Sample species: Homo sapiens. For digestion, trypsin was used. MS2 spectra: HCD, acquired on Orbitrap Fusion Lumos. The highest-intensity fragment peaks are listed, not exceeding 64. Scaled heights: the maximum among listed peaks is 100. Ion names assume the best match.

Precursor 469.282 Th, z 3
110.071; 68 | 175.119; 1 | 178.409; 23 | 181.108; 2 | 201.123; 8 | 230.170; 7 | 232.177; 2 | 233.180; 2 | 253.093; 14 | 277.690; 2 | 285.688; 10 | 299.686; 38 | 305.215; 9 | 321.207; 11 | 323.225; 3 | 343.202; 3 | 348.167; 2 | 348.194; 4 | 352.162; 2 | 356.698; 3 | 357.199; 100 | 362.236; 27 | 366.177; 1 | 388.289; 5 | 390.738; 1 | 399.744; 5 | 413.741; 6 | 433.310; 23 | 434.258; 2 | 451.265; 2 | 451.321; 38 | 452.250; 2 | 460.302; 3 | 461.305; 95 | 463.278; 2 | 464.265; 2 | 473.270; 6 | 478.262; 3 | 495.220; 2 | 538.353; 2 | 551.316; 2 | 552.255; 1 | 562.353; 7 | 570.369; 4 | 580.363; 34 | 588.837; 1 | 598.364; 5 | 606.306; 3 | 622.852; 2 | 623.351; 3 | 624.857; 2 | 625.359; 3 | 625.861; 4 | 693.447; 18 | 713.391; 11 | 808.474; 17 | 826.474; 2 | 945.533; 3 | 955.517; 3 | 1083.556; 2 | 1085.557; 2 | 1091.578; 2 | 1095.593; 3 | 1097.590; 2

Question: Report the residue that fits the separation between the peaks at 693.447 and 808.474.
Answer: The observed gap, 115.027, agrees with the residue mass of aspartate (D), 115.027.

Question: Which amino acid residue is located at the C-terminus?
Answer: Lysine [K].

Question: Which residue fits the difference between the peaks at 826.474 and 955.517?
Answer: The spacing comes out at 129.043. That corresponds to glutamate (E), residue mass 129.043.

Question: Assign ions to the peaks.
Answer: 451.321 is y1 +K(+304.21); 580.363 is y2 +E; 693.447 is y3 +L; 808.474 is y4 +D; 945.533 is y5 +H; 473.270 is y5^2; 362.236 is b1 +(+304.21)-G; 461.305 is b2 +V; 598.364 is b3 +H; 299.686 is b3^2; 713.391 is b4 +D; 357.199 is b4^2; 826.474 is b5 +L; 413.741 is b5^2; 955.517 is b6 +E; 478.262 is b6^2; 562.353 is y2-H2O; 464.265 is y5-H2O^2; 348.194 is b4-H2O^2; 433.310 is a2; 570.369 is a3; 463.278 is precursor-H2O^3; 253.093 is internal HD; 352.162 is internal VHD; 366.177 is internal HDL; 495.220 is internal HDLE; 110.071 is H immonium; 305.215 is whole tag

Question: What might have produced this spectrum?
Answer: (+304.21)-GVHDLEK(+304.21)
Posterior probability: 0.99

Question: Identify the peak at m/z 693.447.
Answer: m/z 693.447 is identified as y3, representing the last 3 residues (LEK), charge 1+.

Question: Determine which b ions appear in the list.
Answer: b1, b2, b3, b4, b5 and b6.

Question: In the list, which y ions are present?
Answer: y1, y2, y3, y4 and y5.